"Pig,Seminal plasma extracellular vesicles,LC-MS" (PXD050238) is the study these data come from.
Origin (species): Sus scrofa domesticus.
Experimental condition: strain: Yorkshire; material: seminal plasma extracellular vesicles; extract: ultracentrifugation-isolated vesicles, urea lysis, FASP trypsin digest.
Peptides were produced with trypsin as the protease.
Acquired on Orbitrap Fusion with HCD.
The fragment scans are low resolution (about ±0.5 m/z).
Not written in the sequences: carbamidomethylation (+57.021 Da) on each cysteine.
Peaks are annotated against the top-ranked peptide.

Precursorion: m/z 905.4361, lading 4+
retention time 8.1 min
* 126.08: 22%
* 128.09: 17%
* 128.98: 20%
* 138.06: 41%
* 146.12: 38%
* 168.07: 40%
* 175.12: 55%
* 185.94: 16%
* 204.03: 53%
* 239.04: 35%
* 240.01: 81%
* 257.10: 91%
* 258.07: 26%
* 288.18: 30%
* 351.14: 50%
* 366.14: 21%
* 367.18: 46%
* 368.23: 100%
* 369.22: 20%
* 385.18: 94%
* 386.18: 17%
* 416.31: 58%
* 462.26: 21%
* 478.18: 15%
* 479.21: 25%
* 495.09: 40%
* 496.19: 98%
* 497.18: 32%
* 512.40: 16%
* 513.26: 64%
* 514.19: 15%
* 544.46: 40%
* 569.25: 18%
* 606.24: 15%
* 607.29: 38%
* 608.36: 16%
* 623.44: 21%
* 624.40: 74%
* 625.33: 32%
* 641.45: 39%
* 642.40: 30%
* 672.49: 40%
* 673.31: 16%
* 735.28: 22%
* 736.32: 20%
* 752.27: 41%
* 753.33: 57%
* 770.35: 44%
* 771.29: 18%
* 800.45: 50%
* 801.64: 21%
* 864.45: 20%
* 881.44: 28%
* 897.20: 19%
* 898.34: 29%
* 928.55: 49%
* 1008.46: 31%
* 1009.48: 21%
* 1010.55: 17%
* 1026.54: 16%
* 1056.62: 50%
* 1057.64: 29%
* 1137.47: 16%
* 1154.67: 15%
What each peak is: y1 at 175.12; y2 at 288.18; y3 at 416.31; y4 at 544.46; y5 at 672.49; y6 at 800.45; y7 at 928.55; y8 at 1056.62; b2 at 257.10; b3 at 385.18; b4 at 513.26; b5 at 641.45; b6 at 770.35; b7 at 898.34; b8 at 1026.54; b3-H2O at 367.18; b3-NH3 at 368.23; b6-NH3 at 753.33; b7-NH3 at 881.44; b8-H2O at 1008.46; b9-NH3 at 1137.47; b3-NH3 M+1 at 369.22; b3 M+1 at 386.18; b4 M+1 at 514.19; y5 M+1 at 673.31; b6 M+1 at 771.29; y6 M+1 at 801.64; y8 M+1 at 1057.64
First choice: QQQQQEQQQQQQQQQQQQQQQQQQQQLR, 0.99
PTMs: none
Formula: C142H232N56O56
Calculated mass: 3617.7028 Da
Intensity explained: 51%
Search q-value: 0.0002
Source protein: Uncharacterized protein (A0A8D0S2V6)
Protein positions: 33-60
Order not shown by the fragments: none